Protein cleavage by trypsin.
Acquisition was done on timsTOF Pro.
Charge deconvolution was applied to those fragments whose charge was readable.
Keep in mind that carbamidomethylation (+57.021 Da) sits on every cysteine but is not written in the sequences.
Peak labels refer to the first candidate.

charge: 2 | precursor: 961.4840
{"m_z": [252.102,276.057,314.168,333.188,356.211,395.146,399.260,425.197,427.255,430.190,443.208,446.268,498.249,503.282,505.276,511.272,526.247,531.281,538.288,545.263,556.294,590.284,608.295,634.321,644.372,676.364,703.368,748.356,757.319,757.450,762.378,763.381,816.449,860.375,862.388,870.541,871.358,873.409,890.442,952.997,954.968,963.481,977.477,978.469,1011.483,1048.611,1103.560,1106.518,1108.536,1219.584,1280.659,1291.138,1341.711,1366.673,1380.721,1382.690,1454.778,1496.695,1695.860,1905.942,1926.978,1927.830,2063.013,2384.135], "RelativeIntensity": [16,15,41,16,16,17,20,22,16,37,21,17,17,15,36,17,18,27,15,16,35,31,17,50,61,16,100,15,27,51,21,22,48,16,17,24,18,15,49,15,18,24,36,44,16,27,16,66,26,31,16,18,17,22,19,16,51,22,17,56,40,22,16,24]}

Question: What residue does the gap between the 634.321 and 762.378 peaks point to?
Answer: Peak-to-peak difference 128.057; matches glutamine (Q), residue mass 128.059.

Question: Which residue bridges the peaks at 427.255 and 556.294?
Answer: Peak-to-peak difference 129.039; matches glutamate (E), residue mass 129.043.

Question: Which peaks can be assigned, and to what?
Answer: 505.28 = y4, 634.32 = y5, 762.38 = y6, 890.44 = y7, 977.48 = y8, 1106.52 = y9, 1219.58 = y10, 1366.67 = y11, 748.36 = y12++, 314.17 = b3, 427.26 = b4, 556.29 = b5, 703.37 = b6, 816.45 = b7, 873.41 = y7-NH3, 538.29 = b5-H2O, 399.26 = a4, 503.28 = int LLEF

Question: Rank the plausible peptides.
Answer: AELLEFLESQQENMIK (confidence 99%)

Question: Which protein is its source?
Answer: DnaJ heat shock protein family (Hsp40) member C13 (Dnajc13, D4AFX7), residues 1655 to 1670.

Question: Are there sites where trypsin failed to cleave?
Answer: It has none.